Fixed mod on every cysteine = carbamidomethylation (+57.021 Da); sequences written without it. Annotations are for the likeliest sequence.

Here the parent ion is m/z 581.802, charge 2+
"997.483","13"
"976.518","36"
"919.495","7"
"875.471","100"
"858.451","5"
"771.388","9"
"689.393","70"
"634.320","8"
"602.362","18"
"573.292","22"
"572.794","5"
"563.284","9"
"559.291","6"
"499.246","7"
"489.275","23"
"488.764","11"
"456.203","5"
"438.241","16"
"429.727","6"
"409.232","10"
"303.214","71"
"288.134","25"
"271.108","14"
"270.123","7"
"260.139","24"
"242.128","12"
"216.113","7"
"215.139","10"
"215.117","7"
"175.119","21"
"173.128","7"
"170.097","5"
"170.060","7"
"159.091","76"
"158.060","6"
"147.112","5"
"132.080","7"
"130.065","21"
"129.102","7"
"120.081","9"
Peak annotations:
y7	875.471
Imm-W	159.091
y2	303.214
y6	689.393
y8	976.518
b2	288.134
a2	260.139
y4	489.275
precursor-NH3(2+)	573.292
y1	175.119
y5	602.362
y7(2+)	438.241
y8(2+)	488.764
b2-H2O	270.123
y7-NH3(2+)	429.727
precursor-H2O(2+)	572.794
b3-H2O	456.203
y7-NH3	858.451
Match: WTWSIADKR
Conf.: very strong
Calculated mass: 1161.5931 Da
Share of listed intensity explained: 74%
Taxon: Homo sapiens
Neutral mass: 1161.589 Da
Order not fixed by the main ion series: A6-D7

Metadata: Taxonomy: Homo sapiens. Sample details: material: retinal pigment epithelium, organelle-enriched fraction; clinical group: early AMD (Minnesota Grading System stage 2). For digestion, trypsin was used. Spectra were acquired on Orbitrap Fusion Lumos.